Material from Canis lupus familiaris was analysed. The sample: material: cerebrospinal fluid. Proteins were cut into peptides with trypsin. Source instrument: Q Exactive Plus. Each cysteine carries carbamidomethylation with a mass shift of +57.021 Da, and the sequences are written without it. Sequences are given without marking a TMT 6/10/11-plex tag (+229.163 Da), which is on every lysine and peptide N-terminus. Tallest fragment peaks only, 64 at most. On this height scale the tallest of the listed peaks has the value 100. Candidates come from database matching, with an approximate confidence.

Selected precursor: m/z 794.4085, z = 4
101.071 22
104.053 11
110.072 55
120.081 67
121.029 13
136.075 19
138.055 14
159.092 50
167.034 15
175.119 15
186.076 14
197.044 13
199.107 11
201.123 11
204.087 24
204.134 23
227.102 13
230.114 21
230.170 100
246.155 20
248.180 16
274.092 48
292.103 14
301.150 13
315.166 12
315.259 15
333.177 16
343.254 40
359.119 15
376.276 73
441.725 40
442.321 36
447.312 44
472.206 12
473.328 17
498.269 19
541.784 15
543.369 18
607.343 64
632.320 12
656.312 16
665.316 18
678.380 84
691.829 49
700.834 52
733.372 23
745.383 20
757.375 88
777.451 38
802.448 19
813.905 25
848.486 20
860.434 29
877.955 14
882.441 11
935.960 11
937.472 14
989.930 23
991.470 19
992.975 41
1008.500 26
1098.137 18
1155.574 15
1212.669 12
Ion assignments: y1 376.276; y2 447.312; y3 607.343; y4 678.380; y5 777.451; y6 848.486; b5 745.383; b6 882.441; b6++ 441.725; b7++ 498.269; b8++ 541.784; b10++ 665.316; b11++ 700.834; b12++ 757.375; b14++ 877.955; b16++ 992.975; b10-H2O++ 656.312; b11-H2O++ 691.829; int. IS 201.123; int. TQ 230.114; int. TQA 301.150; int. QDD 359.119; int. LQDD 472.206; imm Q 101.071; imm H 110.072; tag ion 230.170
Plausible peptides:
1. AVNACHISCSALLQDDITQAVACAK, probability 99%
Mods: only the fixed ones
Chemical formula: C127[13C]8H226N36[15N]2O43S3
Calculated mass: 3173.6037 Da
Mass error: +0.4 ppm
Matched intensity: 54%
Bond coverage: 15 of 24
Precursor neutral mass: 3173.605 Da
Order taken from the database: A1-C5, C9-S10, L13-Q14, I17-Q19